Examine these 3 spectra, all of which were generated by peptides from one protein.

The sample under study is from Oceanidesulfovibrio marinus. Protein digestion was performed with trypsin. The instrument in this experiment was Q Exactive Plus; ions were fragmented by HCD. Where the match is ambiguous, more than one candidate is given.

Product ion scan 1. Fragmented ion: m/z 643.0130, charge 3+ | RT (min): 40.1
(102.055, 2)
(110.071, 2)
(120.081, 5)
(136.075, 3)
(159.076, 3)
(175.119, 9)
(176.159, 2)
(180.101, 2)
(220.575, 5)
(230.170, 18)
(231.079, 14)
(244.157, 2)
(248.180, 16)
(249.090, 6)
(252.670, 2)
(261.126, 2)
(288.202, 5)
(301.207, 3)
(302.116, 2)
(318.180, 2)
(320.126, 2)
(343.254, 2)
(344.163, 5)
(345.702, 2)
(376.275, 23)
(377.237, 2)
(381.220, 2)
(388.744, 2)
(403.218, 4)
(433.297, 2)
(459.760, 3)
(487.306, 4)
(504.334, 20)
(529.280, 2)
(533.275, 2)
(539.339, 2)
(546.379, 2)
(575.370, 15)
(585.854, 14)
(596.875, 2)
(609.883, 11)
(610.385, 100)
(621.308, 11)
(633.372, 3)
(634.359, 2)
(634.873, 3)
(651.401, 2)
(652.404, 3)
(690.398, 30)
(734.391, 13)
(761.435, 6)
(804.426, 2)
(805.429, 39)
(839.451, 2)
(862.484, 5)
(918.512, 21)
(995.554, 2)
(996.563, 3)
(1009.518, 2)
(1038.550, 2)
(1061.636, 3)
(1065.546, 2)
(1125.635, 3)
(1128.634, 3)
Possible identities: {"[TMT6plex]-FEDIAIM[Oxidation]TAN[Deamidated]AQK[TMT6plex]": "99%"}
Fragment annotation: 376.275 [y1] | 504.334 [y2] | 252.670 [y2(2+)] | 575.370 [y3] | 690.398 [y4] | 345.702 [y4(2+)] | 761.435 [y5] | 381.220 [y5(2+)] | 862.484 [y6] | 1009.518 [y7] | 377.237 [b1] | 621.308 [b3] | 734.391 [b4] | 805.429 [b5] | 918.512 [b6] | 1065.546 [b7] | 487.306 [y2-NH3] | 244.157 [y2-NH3(2+)] | 231.079 [int M[Oxidation]T-H2O] | 249.090 [int M[Oxidation]T] | 261.126 [int IM[Oxidation]] | 302.116 [int M[Oxidation]TA-H2O] | 320.126 [int M[Oxidation]TA] | 102.055 [immonium E] | 120.081 [immonium F] | 230.170 [cleaved tag]

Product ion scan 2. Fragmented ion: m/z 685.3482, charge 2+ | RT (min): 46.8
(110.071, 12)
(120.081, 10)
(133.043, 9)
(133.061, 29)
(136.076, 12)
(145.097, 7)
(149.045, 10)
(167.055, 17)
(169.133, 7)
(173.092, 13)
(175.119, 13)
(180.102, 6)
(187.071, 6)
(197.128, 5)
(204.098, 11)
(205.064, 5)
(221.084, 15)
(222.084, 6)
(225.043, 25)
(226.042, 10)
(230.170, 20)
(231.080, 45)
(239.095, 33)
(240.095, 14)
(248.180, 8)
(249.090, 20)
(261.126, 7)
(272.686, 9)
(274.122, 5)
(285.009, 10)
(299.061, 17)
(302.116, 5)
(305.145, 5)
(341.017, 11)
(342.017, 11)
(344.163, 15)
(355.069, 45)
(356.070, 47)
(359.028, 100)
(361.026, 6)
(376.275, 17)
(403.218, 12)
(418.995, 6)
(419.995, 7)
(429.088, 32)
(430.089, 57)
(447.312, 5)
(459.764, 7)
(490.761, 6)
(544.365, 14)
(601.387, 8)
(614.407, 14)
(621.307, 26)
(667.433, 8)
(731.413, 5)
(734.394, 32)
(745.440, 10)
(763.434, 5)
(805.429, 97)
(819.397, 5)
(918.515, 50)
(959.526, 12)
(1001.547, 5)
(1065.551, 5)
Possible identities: {"[TMT6plex]-FEDIAIM[Oxidation]TAN": "99%"}
Fragment annotation: 133.061 [y1] | 204.098 [y2] | 305.145 [y3] | 621.307 [b3] | 734.394 [b4] | 805.429 [b5] | 918.515 [b6] | 1065.551 [b7] | 187.071 [y2-NH3] | 1001.547 [b7-CH4SO] | 120.081 [immonium F] | 230.170 [cleaved tag]

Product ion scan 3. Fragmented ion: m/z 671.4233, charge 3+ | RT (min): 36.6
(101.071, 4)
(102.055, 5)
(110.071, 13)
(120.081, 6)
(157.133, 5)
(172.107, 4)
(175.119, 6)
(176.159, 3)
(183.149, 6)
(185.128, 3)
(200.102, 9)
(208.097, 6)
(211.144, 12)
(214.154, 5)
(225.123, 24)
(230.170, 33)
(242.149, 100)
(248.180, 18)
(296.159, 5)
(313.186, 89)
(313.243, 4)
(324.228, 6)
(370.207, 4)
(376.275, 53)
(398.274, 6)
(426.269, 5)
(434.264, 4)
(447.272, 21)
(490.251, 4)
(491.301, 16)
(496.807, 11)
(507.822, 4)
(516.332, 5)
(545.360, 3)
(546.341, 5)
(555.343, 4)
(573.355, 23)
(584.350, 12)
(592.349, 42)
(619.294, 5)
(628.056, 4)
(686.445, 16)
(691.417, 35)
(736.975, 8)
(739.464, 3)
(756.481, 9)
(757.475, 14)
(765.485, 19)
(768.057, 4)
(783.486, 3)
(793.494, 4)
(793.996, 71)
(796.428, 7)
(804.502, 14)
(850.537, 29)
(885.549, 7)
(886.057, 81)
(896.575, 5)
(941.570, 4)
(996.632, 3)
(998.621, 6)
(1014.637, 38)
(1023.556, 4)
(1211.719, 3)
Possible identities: {"IQALGGTK[TMT6plex]PLIVTDK[TMT6plex]": "99%"}
Fragment annotation: 376.275 [y1] | 491.301 [y2] | 592.349 [y3] | 691.417 [y4] | 804.502 [y5] | 1014.637 [y7] | 507.822 [y7(2+)] | 686.445 [y8(2+)] | 736.975 [y9(2+)] | 765.485 [y10(2+)] | 793.996 [y11(2+)] | 850.537 [y12(2+)] | 886.057 [y13(2+)] | 242.149 [b2] | 313.186 [b3] | 426.269 [b4] | 998.621 [b8] | 996.632 [y7-H2O] | 756.481 [y10-H2O(2+)] | 941.570 [y14-NH3(2+)] | 225.123 [b2-NH3] | 296.159 [b3-NH3] | 214.154 [a2] | 398.274 [a4] | 157.133 [int AL-CO] | 172.107 [int QA-CO] | 183.149 [int PL-CO] | 185.128 [int AL] | 200.102 [int QA] | 211.144 [int PL] | 324.228 [int PLI] | 370.207 [int QALG] | 516.332 [int GTK[TMT6plex]] | 573.355 [int GGTK[TMT6plex]] | 101.071 [immonium Q] | 230.170 [cleaved tag]

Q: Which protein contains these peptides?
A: Iron-containing alcohol dehydrogenase (DQK91_21595, A0A6P1Z9T4).

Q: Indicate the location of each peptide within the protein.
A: IQALGGTKPLIVTDK (30-44), FEDIAIMTAN (357-366), FEDIAIMTANAQK (357-369).

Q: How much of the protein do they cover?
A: The peptides include 28 of the 393 residues of the protein (7%).